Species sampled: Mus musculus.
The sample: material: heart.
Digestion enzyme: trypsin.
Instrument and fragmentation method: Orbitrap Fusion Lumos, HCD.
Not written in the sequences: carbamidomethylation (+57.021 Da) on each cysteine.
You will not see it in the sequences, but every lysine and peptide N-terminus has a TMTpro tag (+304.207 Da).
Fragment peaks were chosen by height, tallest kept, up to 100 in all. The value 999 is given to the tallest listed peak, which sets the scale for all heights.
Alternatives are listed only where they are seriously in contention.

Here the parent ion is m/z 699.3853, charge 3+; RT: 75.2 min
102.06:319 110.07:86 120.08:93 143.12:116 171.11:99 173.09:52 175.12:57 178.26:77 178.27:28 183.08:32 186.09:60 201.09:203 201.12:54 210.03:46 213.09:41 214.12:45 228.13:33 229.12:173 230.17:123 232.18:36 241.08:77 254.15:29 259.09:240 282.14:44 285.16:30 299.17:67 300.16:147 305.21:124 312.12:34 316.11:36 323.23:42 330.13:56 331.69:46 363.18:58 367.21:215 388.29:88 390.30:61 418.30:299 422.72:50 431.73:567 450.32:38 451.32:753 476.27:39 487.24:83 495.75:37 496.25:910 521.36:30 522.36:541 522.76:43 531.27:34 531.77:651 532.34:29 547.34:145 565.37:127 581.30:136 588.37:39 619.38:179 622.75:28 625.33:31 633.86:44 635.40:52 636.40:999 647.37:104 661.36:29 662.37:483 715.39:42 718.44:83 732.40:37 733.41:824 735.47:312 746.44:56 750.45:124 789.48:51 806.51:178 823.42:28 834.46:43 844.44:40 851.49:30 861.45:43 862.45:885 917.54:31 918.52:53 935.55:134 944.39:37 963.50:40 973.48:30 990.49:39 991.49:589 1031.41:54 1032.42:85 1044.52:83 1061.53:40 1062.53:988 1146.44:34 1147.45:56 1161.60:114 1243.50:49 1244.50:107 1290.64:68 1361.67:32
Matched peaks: 636.40 y3, 1062.53 b7, 862.45 b5, 733.41 b4, 451.32 y1, 991.49 b6, 522.36 y2, 662.37 b3, 102.06 immonium E, 735.47 y4, 418.30 b1, 259.09 internal EE, 201.09 internal AE, 619.38 y3-NH3, 806.51 y5, 229.12 internal VE, 300.16 internal EAV, 547.34 b2, 935.55 y6, 305.21 tag ion, 143.12 internal AV-CO, 1161.60 b8, 171.11 internal AV, 718.44 y4-NH3, 1044.52 b7-H2O, 241.08 internal EE-H2O, 1290.64 b9, 390.30 a1, 186.09 internal NA, 330.13 internal AEE, 201.12 internal VE-CO, 918.52 y6-NH3, 173.09 internal AE-CO, 789.48 y5-NH3, 214.12 internal VN, 282.14 internal EAV-H2O, 834.46 a5, 715.39 b4-H2O, 963.50 a6, 844.44 b5-H2O, 316.11 internal Q(+0.98)DA, 312.12 internal AEE-H2O, 1361.67 b10, 183.08 internal AE-H2O, 917.54 y6-H2O, 973.48 b6-H2O, 285.16 internal AVN
Match: LQ(+0.98)DAEEAVEAVNAK
Confidence: secure
Mods: deamidation on Q2 | Elemental formula: C78[13C]14H152N18[15N]4O32 | Calculated mass: 2095.1294 Da | Bonds covered: 13 of 13 | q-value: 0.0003 | Observed mass: 2095.134 Da